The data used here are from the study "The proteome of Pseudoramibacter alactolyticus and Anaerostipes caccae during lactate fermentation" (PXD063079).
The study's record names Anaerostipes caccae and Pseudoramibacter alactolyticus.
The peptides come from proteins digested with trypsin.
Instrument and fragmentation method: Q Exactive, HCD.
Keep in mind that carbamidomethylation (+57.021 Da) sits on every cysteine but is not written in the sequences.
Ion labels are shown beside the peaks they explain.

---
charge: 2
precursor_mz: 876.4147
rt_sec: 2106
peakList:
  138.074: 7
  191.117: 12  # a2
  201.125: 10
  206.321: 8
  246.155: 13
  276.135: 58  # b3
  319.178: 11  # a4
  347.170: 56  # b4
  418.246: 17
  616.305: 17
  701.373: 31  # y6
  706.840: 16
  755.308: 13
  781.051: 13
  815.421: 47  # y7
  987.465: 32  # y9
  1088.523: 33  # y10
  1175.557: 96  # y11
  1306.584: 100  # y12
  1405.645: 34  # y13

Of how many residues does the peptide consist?
It has 17 residues.

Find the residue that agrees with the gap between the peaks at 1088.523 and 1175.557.
That is a gap of 87.034, so it matches serine (S) (residue mass 87.032).

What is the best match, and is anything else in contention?
AFGAVMSTGDNPCGIVR
Confidence in the match: firm

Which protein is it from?
CRISPR-associated protein, Csd2 family (HMP0721_1579, E6MI46, Pseudoramibacter alactolyticus), residues 117 to 133.

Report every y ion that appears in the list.
y6, y7, y9, y10, y11, y12 and y13.